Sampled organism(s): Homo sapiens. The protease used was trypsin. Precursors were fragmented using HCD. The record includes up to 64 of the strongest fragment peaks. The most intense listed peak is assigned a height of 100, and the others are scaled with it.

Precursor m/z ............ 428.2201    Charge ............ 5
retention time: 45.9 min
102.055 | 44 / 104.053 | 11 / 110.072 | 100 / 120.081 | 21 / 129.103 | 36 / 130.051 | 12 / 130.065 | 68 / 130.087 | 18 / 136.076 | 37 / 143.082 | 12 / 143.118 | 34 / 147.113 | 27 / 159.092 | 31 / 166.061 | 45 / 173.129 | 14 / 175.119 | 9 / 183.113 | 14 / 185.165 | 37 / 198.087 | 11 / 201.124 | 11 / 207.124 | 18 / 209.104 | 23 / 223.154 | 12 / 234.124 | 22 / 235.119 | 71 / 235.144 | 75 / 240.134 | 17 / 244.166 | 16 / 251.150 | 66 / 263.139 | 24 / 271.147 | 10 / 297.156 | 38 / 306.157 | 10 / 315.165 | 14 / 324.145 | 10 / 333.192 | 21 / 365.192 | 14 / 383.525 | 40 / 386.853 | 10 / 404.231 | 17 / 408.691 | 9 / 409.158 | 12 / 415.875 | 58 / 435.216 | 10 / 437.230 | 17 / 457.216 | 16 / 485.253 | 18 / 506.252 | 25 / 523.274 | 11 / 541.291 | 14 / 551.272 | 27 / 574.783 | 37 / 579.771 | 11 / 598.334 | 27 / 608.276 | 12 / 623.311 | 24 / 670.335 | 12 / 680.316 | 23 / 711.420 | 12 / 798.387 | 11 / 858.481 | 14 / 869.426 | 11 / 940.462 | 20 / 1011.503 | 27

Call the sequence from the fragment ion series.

From precursor m/z 428.2201 and charge 5+, the neutral mass comes to 2136.064 Da.

Reading from the C-terminal end, the y series starts at water plus a proton (19.018):
y1 147.113: +128.095 = K
y2 333.192: +186.079 = W
y3 404.231: +71.039 = A
y4 541.291: +137.060 = H
y5 670.335: +129.044 = E
y6 798.387: +128.052 = Q
y7 869.426: +71.039 = A
y8 940.462: +71.036 = A
y9 1011.503: +71.041 = A
Remaining mass between the last y ion and MH+: 1125.57 = a gap, not read here

b-ion series, N-terminus onward, starting at 1.007 (a proton):
b2 251.150: +250.143 = a gap, perhaps H + L/I
b3 437.230: +186.080 = W
b(n) 551.272: +114.042 = tentatively N, or G + G
b(n) 680.316: +129.044 = E

Across the two ladders, b 680.316 to the complement of y 1011.503: 446.26 = a gap, not read here

Result: [250.143]W[114.042]E[446.26]AAAQEHAWK, incomplete where a mass is shown.

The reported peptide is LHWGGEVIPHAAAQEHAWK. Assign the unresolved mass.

LH accounts for the 250.143 gap (calc. 250.143).
GG accounts for the 114.042 gap (calc. 114.043).
VIPH accounts for the 446.26 gap (calc. 446.264).
Whole peptide: calculated 2136.065 Da, measured 2136.064.

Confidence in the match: 99%
Interpreted peaks:
110.072	immonium H
235.119	internal PH
251.150	b_2
415.875	y_11^3+
102.055	immonium E
383.525	y_10^3+
574.783	y_10^2+
129.103	y_1-H2O
159.092	immonium W
1011.503	y_9
147.113	y_1
551.272	b_5
506.252	y_9^2+
623.311	y_11^2+
680.316	b_6
209.104	internal HA
333.192	y_2
940.462	y_8
130.087	y_1-NH3
207.124	internal PH-CO
437.230	b_3
404.231	y_3
541.291	y_4
670.335	y_5
143.082	internal AA
223.154	a_2
869.426	y_7
523.274	y_4-H2O
798.387	y_6
306.157	internal PHA
271.147	y_4^2+
324.145	internal HW
435.216	y_7^2+